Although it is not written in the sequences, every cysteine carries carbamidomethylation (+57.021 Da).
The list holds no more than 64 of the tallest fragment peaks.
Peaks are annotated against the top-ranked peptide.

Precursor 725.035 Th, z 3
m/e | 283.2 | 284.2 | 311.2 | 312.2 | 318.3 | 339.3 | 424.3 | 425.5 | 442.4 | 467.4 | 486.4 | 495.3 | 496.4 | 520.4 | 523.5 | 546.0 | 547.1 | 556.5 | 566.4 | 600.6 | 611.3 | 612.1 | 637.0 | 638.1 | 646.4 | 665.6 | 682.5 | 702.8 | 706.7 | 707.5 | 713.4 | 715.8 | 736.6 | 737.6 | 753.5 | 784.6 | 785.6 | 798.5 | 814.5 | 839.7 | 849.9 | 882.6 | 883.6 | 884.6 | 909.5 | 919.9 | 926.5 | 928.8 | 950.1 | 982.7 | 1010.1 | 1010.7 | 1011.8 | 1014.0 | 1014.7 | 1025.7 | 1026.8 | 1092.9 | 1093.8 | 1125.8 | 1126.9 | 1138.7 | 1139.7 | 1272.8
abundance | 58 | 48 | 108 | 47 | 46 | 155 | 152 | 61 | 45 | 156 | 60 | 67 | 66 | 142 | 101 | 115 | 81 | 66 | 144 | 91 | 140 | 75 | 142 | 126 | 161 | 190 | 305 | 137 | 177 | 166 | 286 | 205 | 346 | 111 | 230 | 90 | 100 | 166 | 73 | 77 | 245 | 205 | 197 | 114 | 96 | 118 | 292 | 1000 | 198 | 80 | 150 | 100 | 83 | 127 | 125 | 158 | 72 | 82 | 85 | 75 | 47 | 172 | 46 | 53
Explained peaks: 682.5: y6, 753.5: y7 +A, 882.6: y8 +E, 1125.8: y10 +NE, 1272.8: y11 +F, 637.0: y11²⁺, 928.8: y17²⁺, 1010.1: y18²⁺ +Y, 318.3: b2 +(+26.02)-KY, 486.4: b4 +PA, 713.4: b6 +LN, 814.5: b7 +T, 646.4: b11²⁺, 839.7: b15²⁺, 1014.0: b18²⁺ +IVH, 736.6: y7-NH3, 737.6: y7-NH3 iso1, 1126.9: y10 iso1
Match: (+26.02)-KYPALNTSFNEEAGEIVHK
Assignment confidence: 90%
Runners-up: none close
PTMs: an acetaldehyde adduct on the N-terminus; Intensity explained: 39%; Backbone bonds with an ion: 12 of 18; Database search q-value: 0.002; Source protein: Dihydrolipoyllysine-residue acetyltransferase component of pyruvate dehydrogenase complex (pdhC, Q59821); Precursor neutral mass: 2172.083 Da; Residues the ladder does not order: P3-A4, L5-N6, N10-E11, G14-E15, I16-H18

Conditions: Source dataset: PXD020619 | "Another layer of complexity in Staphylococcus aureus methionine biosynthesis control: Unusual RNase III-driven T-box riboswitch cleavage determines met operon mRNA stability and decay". The sample was prepared from Staphylococcus aureus subsp. aureus str. Newman. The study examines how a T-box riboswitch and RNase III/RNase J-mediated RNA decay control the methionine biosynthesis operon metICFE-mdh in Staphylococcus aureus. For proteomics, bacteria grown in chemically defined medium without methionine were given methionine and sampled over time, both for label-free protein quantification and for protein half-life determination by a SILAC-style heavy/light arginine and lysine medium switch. The sample: strain: Newman; material: cells; medium: chemically defined medium without methionine; treatment: methionine addition after methionine deprivation; dose: 10 mM methionine. Protein cleavage by trypsin. Fragment masses are of low resolution, good to about 0.5 m/z.